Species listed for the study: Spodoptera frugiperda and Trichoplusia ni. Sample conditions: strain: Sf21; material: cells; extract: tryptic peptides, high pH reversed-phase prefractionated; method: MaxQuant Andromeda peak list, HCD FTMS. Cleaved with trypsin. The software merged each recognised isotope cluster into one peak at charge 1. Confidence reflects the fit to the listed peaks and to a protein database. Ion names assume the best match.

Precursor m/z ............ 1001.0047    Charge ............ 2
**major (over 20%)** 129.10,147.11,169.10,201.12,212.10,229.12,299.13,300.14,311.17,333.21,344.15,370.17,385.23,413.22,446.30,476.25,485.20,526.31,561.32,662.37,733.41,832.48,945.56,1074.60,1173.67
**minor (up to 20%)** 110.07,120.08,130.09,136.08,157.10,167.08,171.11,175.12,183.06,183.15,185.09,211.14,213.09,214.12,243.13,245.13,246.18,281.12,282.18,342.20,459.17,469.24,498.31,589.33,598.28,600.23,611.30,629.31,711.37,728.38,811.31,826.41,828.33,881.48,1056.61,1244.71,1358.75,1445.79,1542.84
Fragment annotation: 147.11 -> y1 +K | 246.18 -> y2 +V | 333.21 -> y3 +S | 446.30 -> y4 +L | 561.32 -> y5 +D | 662.37 -> y6 +T | 733.41 -> y7 +A | 832.48 -> y8 +V | 945.56 -> y9 +L | 1074.60 -> y10 +E | 1173.67 -> y11 +V | 1244.71 -> y12 +A | 1358.75 -> y13 +N | 1445.79 -> y14 +S | 1542.84 -> y15 +P | 229.12 -> b2 +DL | 344.15 -> b3 +D | 459.17 -> b4 +D | 828.33 -> b8 | 129.10 -> y1-18 | 130.09 -> y1-17 | 811.31 -> b8-17 | 201.12 -> a2 | 157.10 -> int PS-28 | 167.08 -> int PS-18 | 171.11 -> int AV | 185.09 -> int PS | 213.09 -> int DP | 243.13 -> int EL | 281.12 -> int PSN-18 | 299.13 -> int PSN | 342.20 -> int VEL | 370.17 -> int PSNA | 469.24 -> int PSNAV
Interpretation: DLDDPSNAVELVATDLSVK (confidence 0.99)
Theoretical neutral mass: 1999.9950 Da
Precursor mass error: -0.1 ppm
Share of listed intensity explained: 65%
Bond coverage: 17 of 18
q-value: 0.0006
Species: Spodoptera frugiperda
Measured neutral mass: 1999.995 Da
Order not shown by the fragments: D1-L2